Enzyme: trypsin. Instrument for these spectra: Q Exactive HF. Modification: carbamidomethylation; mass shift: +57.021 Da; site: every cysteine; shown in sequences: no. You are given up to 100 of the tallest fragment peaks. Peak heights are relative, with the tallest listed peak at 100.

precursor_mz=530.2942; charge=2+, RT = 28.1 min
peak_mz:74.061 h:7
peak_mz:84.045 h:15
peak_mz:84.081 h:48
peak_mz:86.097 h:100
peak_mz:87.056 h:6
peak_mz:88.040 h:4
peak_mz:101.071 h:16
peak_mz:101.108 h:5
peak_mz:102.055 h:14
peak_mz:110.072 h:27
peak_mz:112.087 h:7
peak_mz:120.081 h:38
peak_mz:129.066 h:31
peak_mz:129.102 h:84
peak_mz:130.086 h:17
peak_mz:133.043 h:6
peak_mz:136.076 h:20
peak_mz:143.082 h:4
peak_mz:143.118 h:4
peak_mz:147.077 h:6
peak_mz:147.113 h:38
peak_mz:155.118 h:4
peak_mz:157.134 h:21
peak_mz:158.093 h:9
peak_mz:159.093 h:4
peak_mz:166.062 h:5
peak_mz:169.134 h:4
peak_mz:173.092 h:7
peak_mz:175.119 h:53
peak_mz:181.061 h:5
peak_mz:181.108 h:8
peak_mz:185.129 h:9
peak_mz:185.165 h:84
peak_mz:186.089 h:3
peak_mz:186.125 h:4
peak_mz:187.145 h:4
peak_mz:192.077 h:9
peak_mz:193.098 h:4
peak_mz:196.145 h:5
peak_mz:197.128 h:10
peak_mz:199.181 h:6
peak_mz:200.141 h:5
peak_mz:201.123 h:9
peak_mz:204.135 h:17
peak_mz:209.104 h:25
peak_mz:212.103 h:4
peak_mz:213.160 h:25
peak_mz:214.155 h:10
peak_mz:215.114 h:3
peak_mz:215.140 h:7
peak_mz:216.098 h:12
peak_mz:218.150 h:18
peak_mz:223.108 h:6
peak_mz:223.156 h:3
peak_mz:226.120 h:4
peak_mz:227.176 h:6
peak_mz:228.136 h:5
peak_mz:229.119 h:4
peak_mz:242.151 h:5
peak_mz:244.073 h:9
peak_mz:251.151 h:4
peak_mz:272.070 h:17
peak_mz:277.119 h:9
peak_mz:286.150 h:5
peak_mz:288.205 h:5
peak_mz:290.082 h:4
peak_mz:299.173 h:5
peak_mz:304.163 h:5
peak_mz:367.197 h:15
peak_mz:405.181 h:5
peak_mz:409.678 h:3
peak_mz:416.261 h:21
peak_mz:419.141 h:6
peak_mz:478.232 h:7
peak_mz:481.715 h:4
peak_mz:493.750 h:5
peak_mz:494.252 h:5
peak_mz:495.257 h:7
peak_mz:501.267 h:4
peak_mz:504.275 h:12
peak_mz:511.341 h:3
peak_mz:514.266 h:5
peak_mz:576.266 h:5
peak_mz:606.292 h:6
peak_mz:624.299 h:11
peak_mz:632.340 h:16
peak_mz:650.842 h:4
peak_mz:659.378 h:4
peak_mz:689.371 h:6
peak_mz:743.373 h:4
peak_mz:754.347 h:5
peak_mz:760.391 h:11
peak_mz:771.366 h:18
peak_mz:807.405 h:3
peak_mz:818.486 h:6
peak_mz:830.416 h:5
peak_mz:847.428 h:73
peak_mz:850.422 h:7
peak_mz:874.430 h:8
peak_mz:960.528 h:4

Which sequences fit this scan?
VISQQSLER (99%)

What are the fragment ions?
84.05 [E-H2O immonium]; 86.10 [L/I immonium]; 101.07 [Q immonium]; 102.06 [E immonium]; 112.09 [R-NH3 immonium]; 158.09 [y_1-NH3]; 175.12 [y_1]; 185.17 [a_2]; 213.16 [b_2]; 286.15 [y_2-H2O]; 304.16 [y_2]; 504.28 [y_4]; 632.34 [y_5]; 743.37 [y_6-NH3]; 760.39 [y_6]; 830.42 [y_7-NH3]; 847.43 [y_7]; 960.53 [y_8]

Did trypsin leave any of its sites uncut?
None were missed.